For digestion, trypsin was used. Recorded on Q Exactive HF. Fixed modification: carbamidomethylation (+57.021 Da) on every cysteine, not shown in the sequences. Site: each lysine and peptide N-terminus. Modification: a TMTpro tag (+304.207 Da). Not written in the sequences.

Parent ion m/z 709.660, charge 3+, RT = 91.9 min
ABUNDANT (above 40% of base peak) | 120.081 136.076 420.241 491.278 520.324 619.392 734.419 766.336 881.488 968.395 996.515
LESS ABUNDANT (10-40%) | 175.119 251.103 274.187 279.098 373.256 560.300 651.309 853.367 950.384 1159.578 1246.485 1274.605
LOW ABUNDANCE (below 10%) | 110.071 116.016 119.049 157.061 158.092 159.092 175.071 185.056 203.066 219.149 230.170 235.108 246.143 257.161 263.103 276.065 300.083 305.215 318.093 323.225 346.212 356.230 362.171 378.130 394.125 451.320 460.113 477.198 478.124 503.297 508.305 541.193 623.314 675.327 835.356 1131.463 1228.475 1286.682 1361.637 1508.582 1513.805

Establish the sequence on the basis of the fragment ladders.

Precursor m/z = 709.660, charge = 3+, neutral mass = 2125.958 Da.

y ions in order from the C-terminus, measured from water plus a proton (19.018):
y1 175.119: +156.101 = R
y2 274.187: +99.068 = V
y3 373.256: +99.069 = V
y4 520.324: +147.068 = F
y5 619.392: +99.068 = V
y6 734.419: +115.027 = D
y7 881.488: +147.069 = F
y8 996.515: +115.027 = D
y9 1159.578: +163.063 = Y
y10 1274.605: +115.027 = D
y11 1361.637: +87.032 = S
Step from the last y ion to MH+: 765.33 = residues not identified by this step

b series, read from the N-terminus, starting from a proton (1.007):
b1 420.241: +419.234 = a mass that would fit D, after taking off the terminal +304.21
b2 491.278: +71.037 = A
b3 651.309: +160.031 = C(+57.02)
b4 766.336: +115.027 = D
b5 853.367: +87.031 = S
b6 968.395: +115.028 = D
b7 1131.463: +163.068 = Y
b8 1246.485: +115.022 = D
b10 1508.582: +262.097 = maybe D + F, or M + M; order not shown

So far the sequence reads <gap 419.234>ACDSDYDFDVFVVR, with masses in place of the unread parts.

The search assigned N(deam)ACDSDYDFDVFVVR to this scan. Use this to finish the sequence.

(tmtpro)-N(deam) weighs 419.234, for the gap of 419.234.
Whole peptide: calculated 2125.959 Da, measured 2125.958.

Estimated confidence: 99%
Peaks accounted for:
120.08 → imm. F
136.08 → imm. Y
158.09 → y1-17
175.07 → internal DS-28
175.12 → y1
185.06 → internal DS-18
203.07 → internal DS
235.11 → internal DF-28
251.10 → internal DY-28
257.16 → y2-17
263.10 → internal DF
274.19 → y2
276.07 → internal CD
279.10 → internal DY
300.08 → internal DSD-18
305.22 → intact tag
318.09 → internal DSD
346.21 → internal VFV
356.23 → y3-17
362.17 → internal FDV
373.26 → y3
378.13 → internal DFD
394.13 → internal DYD
420.24 → b1
477.20 → internal DFDV
478.12 → internal CDSD
491.28 → b2
503.30 → y4-17
520.32 → y4
541.19 → internal DYDF
619.39 → y5
623.31 → a3
651.31 → b3
734.42 → y6
766.34 → b4
835.36 → b5-18
853.37 → b5
881.49 → y7
950.38 → b6-18
968.40 → b6
996.52 → y8
1131.46 → b7
1159.58 → y9
1228.48 → b8-18
1246.49 → b8
1274.61 → y10
1361.64 → y11
1508.58 → b10